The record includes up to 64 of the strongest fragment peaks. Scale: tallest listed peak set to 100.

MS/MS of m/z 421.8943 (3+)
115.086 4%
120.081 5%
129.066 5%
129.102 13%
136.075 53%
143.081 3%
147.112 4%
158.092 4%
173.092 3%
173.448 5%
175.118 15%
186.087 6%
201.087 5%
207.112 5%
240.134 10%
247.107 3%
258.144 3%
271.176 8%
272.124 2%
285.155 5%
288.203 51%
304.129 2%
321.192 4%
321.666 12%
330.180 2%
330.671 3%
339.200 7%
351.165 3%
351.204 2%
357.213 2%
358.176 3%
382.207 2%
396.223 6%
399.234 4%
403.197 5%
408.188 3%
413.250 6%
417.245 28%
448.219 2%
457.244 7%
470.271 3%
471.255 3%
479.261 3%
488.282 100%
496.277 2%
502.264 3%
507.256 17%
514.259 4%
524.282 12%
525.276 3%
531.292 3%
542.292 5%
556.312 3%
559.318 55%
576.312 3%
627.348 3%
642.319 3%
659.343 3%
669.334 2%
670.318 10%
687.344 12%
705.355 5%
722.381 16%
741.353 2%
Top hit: EKVGQYAAEIR
Estimated probability: 99%
Elemental formula: C55H90N16O18
Monoisotopic mass: 1262.6619 Da
Mass error: -0.7 ppm
Explained intensity: 74%
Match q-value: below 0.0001
Measured neutral mass: 1262.661 Da
Peak assignments: 488.282 y4 | 559.318 y5 | 136.075 imm Y | 288.203 y2 | 417.245 y3 | 722.381 y6 | 175.118 y1 | 687.344 b6-H2O | 524.282 b5-H2O | 240.134 b2-H2O | 271.176 y2-NH3 | 339.200 b3-H2O | 396.223 b4-H2O | 413.250 internal KVGQ | 186.087 internal GQ | 285.155 internal VGQ | 201.087 internal AE | 542.292 b5 | 705.355 b6 | 399.234 y3-H2O | 115.086 internal AA-CO | 158.092 y1-NH3 | 173.092 internal AE-CO | 143.081 internal AA | 470.271 y4-H2O | 258.144 b2 | 471.255 y4-NH3 | 357.213 b3 | 272.124 internal AAE | 448.219 internal VGQY

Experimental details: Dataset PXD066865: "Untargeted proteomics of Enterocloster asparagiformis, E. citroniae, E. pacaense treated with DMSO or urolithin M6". Recorded for this sample: material: cell lysate; treatment: vehicle (DMSO); time: 4 h. The digestion used trypsin. The spectra were recorded on Orbitrap Fusion.